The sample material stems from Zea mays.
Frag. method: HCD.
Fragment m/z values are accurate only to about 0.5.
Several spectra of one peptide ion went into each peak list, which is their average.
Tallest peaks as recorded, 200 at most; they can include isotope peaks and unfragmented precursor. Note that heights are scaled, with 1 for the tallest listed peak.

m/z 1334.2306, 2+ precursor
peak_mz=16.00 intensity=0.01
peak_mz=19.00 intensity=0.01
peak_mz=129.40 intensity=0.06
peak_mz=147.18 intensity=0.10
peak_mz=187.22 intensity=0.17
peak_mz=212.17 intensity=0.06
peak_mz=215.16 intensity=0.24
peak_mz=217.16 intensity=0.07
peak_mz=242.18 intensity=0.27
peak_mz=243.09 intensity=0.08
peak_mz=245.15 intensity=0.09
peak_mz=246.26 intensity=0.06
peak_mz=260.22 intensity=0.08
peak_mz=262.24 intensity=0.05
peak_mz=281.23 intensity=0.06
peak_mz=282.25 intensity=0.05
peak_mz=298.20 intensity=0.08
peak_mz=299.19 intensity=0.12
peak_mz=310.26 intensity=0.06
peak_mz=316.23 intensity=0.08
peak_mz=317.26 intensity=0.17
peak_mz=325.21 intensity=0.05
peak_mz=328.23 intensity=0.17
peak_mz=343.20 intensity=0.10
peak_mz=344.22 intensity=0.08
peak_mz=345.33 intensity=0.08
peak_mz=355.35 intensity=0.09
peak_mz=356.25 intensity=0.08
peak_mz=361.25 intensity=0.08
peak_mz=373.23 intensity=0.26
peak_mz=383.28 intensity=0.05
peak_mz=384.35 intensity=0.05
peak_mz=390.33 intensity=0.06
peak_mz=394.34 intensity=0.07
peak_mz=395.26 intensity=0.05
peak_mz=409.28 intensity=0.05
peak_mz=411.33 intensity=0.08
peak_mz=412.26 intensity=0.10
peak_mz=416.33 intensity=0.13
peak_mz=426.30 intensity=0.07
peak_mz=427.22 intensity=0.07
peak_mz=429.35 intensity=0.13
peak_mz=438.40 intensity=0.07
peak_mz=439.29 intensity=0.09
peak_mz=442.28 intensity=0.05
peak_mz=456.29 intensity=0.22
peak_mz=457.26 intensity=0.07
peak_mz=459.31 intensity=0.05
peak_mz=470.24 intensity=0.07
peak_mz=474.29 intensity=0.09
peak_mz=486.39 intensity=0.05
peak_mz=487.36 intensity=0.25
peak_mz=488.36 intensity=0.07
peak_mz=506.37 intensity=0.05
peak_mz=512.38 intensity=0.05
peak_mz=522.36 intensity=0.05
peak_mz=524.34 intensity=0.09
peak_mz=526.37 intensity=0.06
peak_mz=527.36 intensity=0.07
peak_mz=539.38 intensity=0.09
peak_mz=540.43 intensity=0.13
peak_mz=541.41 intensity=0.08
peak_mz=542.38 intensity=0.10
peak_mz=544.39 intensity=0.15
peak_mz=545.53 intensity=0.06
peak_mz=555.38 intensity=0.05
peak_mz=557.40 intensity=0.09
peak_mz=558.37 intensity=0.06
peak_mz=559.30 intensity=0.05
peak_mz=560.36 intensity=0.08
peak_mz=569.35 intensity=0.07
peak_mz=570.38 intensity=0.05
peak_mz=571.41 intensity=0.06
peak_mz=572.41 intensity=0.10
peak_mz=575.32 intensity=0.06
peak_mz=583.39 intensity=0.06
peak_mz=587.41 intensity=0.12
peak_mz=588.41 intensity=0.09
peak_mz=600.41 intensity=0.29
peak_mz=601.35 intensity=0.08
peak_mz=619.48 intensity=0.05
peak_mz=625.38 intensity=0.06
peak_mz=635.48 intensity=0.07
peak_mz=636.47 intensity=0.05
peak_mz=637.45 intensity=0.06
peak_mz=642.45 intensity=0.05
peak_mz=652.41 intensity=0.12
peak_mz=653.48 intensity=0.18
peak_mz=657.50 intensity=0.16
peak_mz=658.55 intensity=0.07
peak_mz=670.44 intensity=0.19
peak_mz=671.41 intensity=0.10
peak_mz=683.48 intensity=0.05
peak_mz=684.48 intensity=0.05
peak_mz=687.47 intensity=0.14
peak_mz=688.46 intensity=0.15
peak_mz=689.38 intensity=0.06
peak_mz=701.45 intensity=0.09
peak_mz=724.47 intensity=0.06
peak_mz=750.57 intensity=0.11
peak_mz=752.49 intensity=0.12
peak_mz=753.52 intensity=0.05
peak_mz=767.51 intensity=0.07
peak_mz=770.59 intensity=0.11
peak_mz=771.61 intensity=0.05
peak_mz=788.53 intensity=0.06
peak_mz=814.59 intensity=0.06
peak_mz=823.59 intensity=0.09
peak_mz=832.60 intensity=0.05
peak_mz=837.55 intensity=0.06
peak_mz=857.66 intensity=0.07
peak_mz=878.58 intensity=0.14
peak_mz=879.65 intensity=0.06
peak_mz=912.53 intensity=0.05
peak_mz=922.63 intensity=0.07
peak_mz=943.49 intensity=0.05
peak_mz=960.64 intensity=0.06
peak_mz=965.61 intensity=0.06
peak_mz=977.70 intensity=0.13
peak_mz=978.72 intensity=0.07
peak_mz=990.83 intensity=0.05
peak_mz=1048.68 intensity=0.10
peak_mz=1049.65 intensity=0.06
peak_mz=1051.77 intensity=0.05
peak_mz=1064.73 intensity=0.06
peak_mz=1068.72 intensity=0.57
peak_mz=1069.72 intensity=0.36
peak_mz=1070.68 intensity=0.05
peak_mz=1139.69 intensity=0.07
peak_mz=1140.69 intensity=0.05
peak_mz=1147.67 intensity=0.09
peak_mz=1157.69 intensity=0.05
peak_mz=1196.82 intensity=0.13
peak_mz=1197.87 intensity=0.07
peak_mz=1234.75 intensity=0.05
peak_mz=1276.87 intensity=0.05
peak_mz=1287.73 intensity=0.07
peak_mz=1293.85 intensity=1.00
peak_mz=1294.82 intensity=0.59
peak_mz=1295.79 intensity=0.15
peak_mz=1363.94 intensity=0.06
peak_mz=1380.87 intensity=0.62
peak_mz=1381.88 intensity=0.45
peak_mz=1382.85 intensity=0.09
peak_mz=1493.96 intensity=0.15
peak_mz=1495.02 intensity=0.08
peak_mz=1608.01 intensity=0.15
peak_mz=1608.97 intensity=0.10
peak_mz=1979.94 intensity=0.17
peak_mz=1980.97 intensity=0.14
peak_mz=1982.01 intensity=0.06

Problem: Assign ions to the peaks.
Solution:
147.18 → y1
246.26 → y2
317.26 → y3
416.33 → y4
544.39 → y5
657.50 → y6
770.59 → y7
857.66 → y8
1068.72 → y10
1139.69 → y11
1196.82 → y12
1293.85 → y13
1380.87 → y14
1493.96 → y15
1608.01 → y16
215.16 → b2
328.23 → b3
456.29 → b4
587.41 → b5
688.46 → b6
1287.73 → b11
299.19 → y3-H2O
526.37 → y5-H2O
527.36 → y5-NH3
752.49 → y7-H2O
1051.77 → y10-NH3
1276.87 → y13-NH3
310.26 → b3-H2O
438.40 → b4-H2O
439.29 → b4-NH3
569.35 → b5-H2O
670.44 → b6-H2O
767.51 → b7-H2O
1157.69 → b10-NH3
187.22 → a2
457.26 → b4 iso1
545.53 → y5 iso1
658.55 → y6 iso1
689.38 → b6 iso1
771.61 → y7 iso1
1069.72 → y10 iso1
1140.69 → y11 iso1
1197.87 → y12 iso1
1294.82 → y13 iso1
1381.88 → y14 iso1
1495.02 → y15 iso1
1608.97 → y16 iso1

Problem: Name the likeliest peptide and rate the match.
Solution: TLLQMTPFQNISPGAPNSLLQVAVK (confidence 99%)

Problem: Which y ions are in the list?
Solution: y1, y2, y3, y4, y5, y6, y7, y8, y10, y11, y12, y13, y14, y15 and y16.

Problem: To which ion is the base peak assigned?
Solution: You are looking at y13 at m/z 1293.85, which corresponds to the last 13 residues (PGAPNSLLQVAVK), charge 1+.